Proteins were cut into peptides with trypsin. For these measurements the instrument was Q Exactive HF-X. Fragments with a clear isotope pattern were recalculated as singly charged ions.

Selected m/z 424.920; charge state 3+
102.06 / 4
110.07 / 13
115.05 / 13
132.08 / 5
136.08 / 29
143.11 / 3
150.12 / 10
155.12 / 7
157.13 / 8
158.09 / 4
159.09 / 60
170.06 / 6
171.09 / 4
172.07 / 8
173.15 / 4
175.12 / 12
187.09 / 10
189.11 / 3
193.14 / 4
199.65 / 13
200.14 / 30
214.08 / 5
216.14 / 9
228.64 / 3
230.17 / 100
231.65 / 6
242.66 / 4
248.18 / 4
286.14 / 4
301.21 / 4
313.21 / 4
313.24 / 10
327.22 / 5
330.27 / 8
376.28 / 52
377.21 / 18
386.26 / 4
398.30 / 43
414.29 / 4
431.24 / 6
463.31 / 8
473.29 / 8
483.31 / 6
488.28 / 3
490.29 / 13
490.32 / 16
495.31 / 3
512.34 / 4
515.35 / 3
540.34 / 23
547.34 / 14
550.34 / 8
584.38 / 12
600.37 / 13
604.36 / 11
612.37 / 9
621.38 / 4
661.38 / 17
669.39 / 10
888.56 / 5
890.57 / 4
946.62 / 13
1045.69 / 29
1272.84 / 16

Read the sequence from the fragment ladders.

The precursor ion at m/z 424.920 carries charge 3+, so its neutral mass is 1271.738 Da.

From the C-terminus, the y series, with water plus one proton (19.018) as its origin:
y1 376.28: +357.26 = K(+229.16)
y2 490.32: +114.04 = N
y3 547.34: +57.02 = G
y4 604.36: +57.02 = G
y5 661.38: +57.02 = G
Remaining mass between the last y ion and MH+: 611.37 = unidentified residues

b series from the N-terminal end, starting value H+ (1.007):
b1 327.22: +326.21 = P with the terminal +229.16
b3 612.37: +285.15 = maybe E + R, or V + W; order not shown
b4 669.39: +57.02 = G

Result: [TMT6plex]-P{285.15}GGGNK[TMT6plex], incomplete where a mass is shown.

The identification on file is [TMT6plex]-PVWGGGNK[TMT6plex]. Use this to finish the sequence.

285.15 Da is VW, whose residues add up to 285.148.
The whole peptide comes to 1271.739 Da, against 1271.738 measured.

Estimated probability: 99%
What each peak is:
m/z 230.17: cleaved tag
m/z 159.09: Imm-W
m/z 376.28: y1
m/z 398.30: a2
m/z 661.38: y5
m/z 490.32: y2
m/z 547.34: y3
m/z 584.38: a3
m/z 604.36: y4
m/z 669.39: b4
m/z 612.37: b3
m/z 473.29: y2-NH3
m/z 172.07: internal-GGG
m/z 327.22: b1